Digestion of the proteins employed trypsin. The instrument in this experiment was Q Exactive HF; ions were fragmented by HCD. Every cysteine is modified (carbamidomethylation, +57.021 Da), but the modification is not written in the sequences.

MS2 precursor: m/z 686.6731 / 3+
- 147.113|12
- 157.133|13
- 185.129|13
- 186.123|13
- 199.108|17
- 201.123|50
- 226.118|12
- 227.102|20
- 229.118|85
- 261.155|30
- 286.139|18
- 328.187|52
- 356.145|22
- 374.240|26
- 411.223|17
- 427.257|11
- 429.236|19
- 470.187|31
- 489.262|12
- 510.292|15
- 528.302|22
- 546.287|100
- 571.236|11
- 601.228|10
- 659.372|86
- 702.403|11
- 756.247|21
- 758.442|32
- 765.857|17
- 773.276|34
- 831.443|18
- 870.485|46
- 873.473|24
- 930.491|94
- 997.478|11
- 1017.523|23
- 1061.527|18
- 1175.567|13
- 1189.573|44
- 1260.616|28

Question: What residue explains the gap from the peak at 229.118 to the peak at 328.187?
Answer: The separation is 99.069, consistent with valine (V) at residue mass 99.068.

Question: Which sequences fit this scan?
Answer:
1. VEVVTPEENMGDVIGDLNK (0.99)

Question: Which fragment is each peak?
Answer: {"546.29": "y5", "930.49": "y9", "659.37": "y6", "229.12": "b2", "328.19": "b3", "201.12": "a2", "758.44": "y7", "470.19": "internal PEEN", "261.16": "y2", "374.24": "y3", "873.47": "y8", "356.15": "internal PEE", "528.30": "b5", "227.10": "internal PE", "429.24": "internal EVVT", "1061.53": "y10", "286.14": "internal IGD", "199.11": "internal TP", "765.86": "y14^2", "510.29": "b5-H2O", "1175.57": "y11", "489.26": "y4", "147.11": "y1", "427.26": "b4", "997.48": "b9", "601.23": "internal PEENM"}